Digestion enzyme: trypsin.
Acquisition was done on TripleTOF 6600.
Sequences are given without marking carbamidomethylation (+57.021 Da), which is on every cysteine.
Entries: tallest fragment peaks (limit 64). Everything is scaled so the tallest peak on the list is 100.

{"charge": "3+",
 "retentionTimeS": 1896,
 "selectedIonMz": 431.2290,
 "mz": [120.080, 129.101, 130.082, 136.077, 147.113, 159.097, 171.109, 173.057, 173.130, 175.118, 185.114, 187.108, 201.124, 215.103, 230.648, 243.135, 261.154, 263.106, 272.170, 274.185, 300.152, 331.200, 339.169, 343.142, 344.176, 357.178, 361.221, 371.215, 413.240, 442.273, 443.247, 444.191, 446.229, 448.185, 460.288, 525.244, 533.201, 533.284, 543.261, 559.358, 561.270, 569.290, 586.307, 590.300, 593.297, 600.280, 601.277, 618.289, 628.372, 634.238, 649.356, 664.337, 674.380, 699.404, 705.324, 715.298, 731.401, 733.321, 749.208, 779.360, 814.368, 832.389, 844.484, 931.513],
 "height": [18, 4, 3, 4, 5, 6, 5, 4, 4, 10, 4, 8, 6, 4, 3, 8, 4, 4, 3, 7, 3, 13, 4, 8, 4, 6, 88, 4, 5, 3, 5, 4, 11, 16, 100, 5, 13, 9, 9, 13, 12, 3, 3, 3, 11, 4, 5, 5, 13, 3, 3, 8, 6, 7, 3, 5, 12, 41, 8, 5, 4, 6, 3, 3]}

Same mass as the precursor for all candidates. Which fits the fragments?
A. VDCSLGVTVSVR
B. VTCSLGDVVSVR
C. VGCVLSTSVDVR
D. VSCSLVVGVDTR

B; VTCSLGDVVSVR. Per candidate, the matched b and y ions number 7 for A, 16 for B, 2 for C and 2 for D.

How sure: very high, 99%
Annotation: 175.12 [y1], 274.19 [y2], 361.22 [y3], 460.29 [y4], 230.65 [y4++], 559.36 [y5], 674.38 [y6], 731.40 [y7], 844.48 [y8], 931.51 [y9], 201.12 [b2], 448.19 [b4], 561.27 [b5], 618.29 [b6], 733.32 [b7], 832.39 [b8], 442.27 [y4-H2O], 343.14 [b3-H2O], 543.26 [b5-H2O], 600.28 [b6-H2O], 715.30 [b7-H2O], 814.37 [b8-H2O], 173.13 [a2], 590.30 [a6], 705.32 [a7], 173.06 [int. GD], 187.11 [int. VS], 215.10 [int. DV]